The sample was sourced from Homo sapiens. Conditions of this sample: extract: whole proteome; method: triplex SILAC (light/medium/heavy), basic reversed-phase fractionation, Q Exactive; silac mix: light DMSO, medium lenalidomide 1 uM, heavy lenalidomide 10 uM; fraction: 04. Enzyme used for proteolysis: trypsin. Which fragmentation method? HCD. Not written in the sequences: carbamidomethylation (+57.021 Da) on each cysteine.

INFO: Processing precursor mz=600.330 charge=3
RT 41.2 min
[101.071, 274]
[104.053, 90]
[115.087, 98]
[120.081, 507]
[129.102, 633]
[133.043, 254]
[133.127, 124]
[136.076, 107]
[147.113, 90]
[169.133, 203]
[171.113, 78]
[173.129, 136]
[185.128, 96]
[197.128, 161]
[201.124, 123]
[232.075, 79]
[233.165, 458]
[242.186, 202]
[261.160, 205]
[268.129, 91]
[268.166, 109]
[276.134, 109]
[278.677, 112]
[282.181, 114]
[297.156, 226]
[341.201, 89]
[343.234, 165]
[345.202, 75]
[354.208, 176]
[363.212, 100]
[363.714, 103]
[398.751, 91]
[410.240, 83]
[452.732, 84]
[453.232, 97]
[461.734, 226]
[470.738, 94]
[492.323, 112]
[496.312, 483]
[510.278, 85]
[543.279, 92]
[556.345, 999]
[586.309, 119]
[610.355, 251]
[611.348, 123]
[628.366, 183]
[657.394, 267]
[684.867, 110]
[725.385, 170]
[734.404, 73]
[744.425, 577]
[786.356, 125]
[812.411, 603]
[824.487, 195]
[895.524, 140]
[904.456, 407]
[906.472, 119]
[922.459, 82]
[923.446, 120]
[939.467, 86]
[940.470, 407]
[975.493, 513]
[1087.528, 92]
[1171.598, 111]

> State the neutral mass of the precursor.
1797.968 Da, found by subtracting 1.00728 from the m/z and multiplying the difference by 3.

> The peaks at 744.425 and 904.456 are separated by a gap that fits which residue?
With a residue mass of 160.031, cysteine (C) with carbamidomethylation matches the gap of 160.031.

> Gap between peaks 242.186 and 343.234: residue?
Taking the difference yields 101.048, in agreement with threonine (T), residue mass 101.048.

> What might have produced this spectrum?
LKTPSTPVACSTPAQLK - confident, 99%

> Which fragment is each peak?
147.113 [y(1)], 556.345 [y(5)], 278.677 [y(5) 2+], 657.394 [y(6)], 744.425 [y(7)], 904.456 [y(8)], 452.732 [y(8) 2+], 975.493 [y(9)], 586.309 [y(11) 2+], 242.186 [b(2)], 343.234 [b(3)], 628.366 [b(6)], 363.212 [b(7) 2+], 824.487 [b(8)], 895.524 [b(9)], 129.102 [y(1)-H2O], 363.714 [y(7)-H2O 2+], 610.355 [b(6)-H2O], 354.208 [b(7)-H2O 2+], 268.166 [int(PVA)], 297.156 [int(PAQ)], 410.240 [int(PAQL)], 101.071 [Imm-Q], 133.043 [Imm-C(cam)], 453.232 [y(8) 2+ M+1]

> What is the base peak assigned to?
m/z: 556.345 | Ion: y(5) | Description: the last 5 residues (PAQLK), charge 1+

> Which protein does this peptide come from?
ATPase family AAA domain-containing protein 2 (ATAD2, Q6PL18), residues 1147 to 1163.

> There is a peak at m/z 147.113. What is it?
m/z 147.113 corresponds to y(1), i.e. the last residue (K), charge 1+.

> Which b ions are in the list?
b2, b3, b6, b7, b8 and b9.